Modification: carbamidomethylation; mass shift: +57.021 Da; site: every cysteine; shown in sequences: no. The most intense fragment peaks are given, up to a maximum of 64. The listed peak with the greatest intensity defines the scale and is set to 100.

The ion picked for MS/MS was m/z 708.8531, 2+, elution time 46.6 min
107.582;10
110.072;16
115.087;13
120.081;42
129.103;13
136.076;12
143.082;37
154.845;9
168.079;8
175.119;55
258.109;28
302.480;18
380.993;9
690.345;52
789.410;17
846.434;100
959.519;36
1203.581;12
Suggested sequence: AAADELGVSEDAIR (near certain)
Molecular formula: C58H97N17O24
Mass error: +1.7 ppm
Matched intensity: 72%
Bond coverage: 7 of 13
Neutral mass: 1415.692 Da
Peaks accounted for:
| m/z | ion |
|---|---|
| 175.119 | y(1) |
| 690.345 | y(6) |
| 789.410 | y(7) |
| 846.434 | y(8) |
| 959.519 | y(9) |
| 1203.581 | y(11) |
| 143.082 | b(2) |
| 115.087 | a(2) |
| 258.109 | internal-AAD |

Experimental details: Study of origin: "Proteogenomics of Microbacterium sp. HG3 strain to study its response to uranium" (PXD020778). Organism: Microbacterium sp. The sample: strain: HG3. Proteolysis was carried out with trypsin. The experiment used Q Exactive HF as its mass spectrometer.